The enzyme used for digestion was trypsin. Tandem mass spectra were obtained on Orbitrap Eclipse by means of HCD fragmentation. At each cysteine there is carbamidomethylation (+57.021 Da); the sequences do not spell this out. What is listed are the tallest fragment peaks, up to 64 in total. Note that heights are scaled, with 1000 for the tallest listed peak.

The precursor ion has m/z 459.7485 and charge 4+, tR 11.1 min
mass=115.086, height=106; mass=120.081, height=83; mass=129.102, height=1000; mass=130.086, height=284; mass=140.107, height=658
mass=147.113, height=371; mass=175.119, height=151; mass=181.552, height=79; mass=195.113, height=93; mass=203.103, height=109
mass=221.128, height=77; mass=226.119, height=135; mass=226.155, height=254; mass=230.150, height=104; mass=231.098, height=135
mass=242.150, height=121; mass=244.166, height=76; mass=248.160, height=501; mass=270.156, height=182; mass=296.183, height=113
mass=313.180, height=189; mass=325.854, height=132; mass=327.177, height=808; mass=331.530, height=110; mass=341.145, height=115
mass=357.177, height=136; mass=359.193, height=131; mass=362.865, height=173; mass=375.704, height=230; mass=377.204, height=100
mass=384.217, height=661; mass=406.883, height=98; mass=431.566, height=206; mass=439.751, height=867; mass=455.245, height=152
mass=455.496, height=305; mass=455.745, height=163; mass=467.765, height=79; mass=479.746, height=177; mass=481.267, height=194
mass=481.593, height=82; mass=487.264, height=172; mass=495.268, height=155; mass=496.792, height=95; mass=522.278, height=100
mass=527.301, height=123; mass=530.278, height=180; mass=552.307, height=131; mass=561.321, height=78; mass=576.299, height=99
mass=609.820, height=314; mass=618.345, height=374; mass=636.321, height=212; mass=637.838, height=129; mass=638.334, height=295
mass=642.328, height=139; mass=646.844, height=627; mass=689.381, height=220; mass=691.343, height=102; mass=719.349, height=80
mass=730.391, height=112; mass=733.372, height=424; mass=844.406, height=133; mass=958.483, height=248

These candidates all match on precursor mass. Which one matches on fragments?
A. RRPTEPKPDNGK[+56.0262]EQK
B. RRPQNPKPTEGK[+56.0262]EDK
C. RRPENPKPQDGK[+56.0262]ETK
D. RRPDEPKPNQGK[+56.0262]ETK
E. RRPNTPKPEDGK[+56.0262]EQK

Best fit: C
Matches (b and y ions) = 1 for A, 1 for B, 21 for C, 11 for D and 2 for E.

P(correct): 90%
Annotation: 129.102 [y1-H2O], 130.086 [y1-NH3], 147.113 [y1], 203.103 [int(ET-CO)], 226.119 [int(PQ)], 226.155 [int(PK)], 230.150 [y2-H2O], 231.098 [int(ET)], 242.150 [int(GK[+56.0262])], 248.160 [y2], 270.156 [b4(2+)], 296.183 [b2-NH3], 325.854 [b8(3+)], 327.177 [b5(2+)], 341.145 [int(PEN)], 357.177 [int(DGK[+56.0262])], 359.193 [y3-H2O], 362.865 [y9(3+)], 375.704 [b6(2+)], 377.204 [y3], 406.883 [b10(3+)], 439.751 [b7(2+)], 455.245 [prec-H2O(4+)], 455.496 [prec-NH3(4+)], 455.745 [prec-NH3(4+) isotope], 479.746 [y8(2+)], 487.264 [b12(3+)], 522.278 [b4-NH3], 530.278 [b13(3+)], 552.307 [b9(2+)], 561.321 [y4], 609.820 [b10(2+)], 618.345 [y5], 636.321 [b5-NH3], 638.334 [b11(2+)], 730.391 [b12(2+)], 733.372 [y6], 844.406 [y7-NH3], 958.483 [y8]